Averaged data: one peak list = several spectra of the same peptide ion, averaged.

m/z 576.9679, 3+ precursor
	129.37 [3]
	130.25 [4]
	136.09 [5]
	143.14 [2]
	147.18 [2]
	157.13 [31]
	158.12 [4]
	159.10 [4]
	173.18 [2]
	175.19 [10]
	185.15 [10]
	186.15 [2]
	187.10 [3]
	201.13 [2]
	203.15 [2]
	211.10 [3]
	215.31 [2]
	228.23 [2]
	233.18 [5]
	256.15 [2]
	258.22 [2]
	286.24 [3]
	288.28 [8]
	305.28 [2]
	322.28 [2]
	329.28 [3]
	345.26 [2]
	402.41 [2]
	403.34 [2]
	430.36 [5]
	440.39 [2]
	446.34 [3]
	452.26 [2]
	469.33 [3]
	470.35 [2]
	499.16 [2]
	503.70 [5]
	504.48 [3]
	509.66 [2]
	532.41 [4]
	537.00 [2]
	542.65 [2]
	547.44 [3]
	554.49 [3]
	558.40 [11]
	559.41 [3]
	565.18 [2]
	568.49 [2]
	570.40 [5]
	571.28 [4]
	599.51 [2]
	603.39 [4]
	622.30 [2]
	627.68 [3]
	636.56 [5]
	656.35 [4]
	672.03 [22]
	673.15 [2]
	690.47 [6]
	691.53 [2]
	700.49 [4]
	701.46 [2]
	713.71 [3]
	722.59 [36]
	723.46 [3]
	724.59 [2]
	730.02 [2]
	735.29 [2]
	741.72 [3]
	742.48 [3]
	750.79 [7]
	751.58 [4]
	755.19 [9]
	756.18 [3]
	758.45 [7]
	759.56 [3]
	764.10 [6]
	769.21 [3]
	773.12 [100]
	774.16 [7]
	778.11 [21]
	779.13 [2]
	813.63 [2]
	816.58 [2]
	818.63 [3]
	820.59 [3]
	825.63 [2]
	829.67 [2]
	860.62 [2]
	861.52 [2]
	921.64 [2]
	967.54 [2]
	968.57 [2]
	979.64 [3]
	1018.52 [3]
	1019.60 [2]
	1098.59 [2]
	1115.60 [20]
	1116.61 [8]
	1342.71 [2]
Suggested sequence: ALTTARPPYGMTFFR (prob. 0.99)
Modified residues: none; Molecular formula: C80H121N21O20S; Monoisotopic mass: 1727.8817 Da; Share of listed intensity explained: 58%
Fragment ions: 136.09: immonium Y, 157.13: y1-H2O+ or a2+, 175.19: y1+, 185.15: b2+, 286.24: b3+, 430.36: a5+, 469.33: y3+, 558.40: y9++, 570.40: y4+, 636.56: y10++, 672.03: y11++, 722.59: y12++, 758.45: y6+, 759.56: y6+ iso1, 773.12: y13++, 778.11: b14++, 829.67: y14++, 1018.52: y8+, 1019.60: y8+ iso1, 1115.60: y9+, 1116.61: y9+ iso1, 1342.71: y11+

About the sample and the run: Organism(s): Zea mays. Fragmentation by HCD. Fragment tolerance: 0.5 m/z.